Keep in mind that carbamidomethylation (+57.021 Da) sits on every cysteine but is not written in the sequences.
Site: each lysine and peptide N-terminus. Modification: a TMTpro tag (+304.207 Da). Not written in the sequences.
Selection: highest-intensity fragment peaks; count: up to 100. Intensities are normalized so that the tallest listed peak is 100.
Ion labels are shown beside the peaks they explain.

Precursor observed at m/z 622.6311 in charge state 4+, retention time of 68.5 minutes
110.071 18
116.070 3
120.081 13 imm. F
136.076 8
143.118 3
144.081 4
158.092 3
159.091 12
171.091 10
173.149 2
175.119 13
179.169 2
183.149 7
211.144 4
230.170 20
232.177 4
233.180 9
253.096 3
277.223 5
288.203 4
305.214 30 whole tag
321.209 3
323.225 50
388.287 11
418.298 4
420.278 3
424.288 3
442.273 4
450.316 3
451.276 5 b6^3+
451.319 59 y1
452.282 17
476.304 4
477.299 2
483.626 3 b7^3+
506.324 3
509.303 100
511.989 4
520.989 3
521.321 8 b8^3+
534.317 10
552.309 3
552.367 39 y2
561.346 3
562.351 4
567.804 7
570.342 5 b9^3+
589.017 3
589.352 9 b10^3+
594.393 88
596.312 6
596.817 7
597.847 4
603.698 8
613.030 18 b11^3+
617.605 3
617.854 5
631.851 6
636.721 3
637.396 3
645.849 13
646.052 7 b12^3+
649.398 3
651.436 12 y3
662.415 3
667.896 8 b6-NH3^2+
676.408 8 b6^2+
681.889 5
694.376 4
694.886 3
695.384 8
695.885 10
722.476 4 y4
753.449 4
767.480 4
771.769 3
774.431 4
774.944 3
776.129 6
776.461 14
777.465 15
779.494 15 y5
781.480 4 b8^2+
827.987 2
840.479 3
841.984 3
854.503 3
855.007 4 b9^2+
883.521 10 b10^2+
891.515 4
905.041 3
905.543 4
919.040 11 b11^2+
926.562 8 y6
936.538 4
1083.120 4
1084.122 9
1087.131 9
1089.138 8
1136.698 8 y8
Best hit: RGQCIKPLFGAVTK (prob. 0.99)
Modified residues: only the fixed ones
Formula: C94[13C]21H194N24[15N]6O27S
Calculated mass: 2486.4977 Da
Precursor error: -1.0 ppm
Share of listed intensity explained: 30%
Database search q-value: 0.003
Protein's organism: Homo sapiens

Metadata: The sample material stems from Homo sapiens. Digestion of the proteins employed trypsin. The measurements used Orbitrap Exploris 480 as the mass spectrometer and HCD for fragmentation.